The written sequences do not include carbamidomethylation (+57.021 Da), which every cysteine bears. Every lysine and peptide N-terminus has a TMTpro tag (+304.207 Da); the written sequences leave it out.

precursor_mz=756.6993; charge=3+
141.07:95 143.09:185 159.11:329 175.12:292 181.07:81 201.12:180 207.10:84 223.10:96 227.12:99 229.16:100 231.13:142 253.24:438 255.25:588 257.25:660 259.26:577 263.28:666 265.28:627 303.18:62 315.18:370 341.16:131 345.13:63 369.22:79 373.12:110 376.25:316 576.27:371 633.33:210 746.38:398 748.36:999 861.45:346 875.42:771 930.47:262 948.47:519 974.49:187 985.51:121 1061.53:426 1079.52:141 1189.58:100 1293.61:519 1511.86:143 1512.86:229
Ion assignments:
175.12 → y1 +R
303.18 → y3 +GA
576.27 → y6 +GTD
746.38 → y8 +VA
875.42 → y9 +E
974.49 → y10 +V
1061.53 → y11 +S
1189.58 → y12 +Q
376.25 → b1 +A
633.33 → b3 +PC
748.36 → b4 +D
861.45 → b5 +L
948.47 → b6 +S
1079.52 → b7 +M
930.47 → b6-H2O
201.12 → internal LS
Interpretation: APCDLSMQSVEVAGTDGAR
Match probability: 99%
Mods: only the fixed ones
Chemical formula: C86[13C]7H155N25[15N]2O34S2
Calculated monoisotopic mass: 2267.0847 Da
Explained intensity: 46%
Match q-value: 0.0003
Neutral mass: 2267.076 Da

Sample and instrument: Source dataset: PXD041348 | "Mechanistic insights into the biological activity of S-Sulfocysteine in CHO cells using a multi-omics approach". The origin of the sample is Cricetulus griseus. Sample conditions: run type: fraction series; strain: CHO-K1 GS; material: cells; extract: tryptic peptides, high pH reversed-phase fraction; fraction: fraction 1. The peptides come from proteins digested with trypsin. The experiment used timsTOF Pro as its mass spectrometer.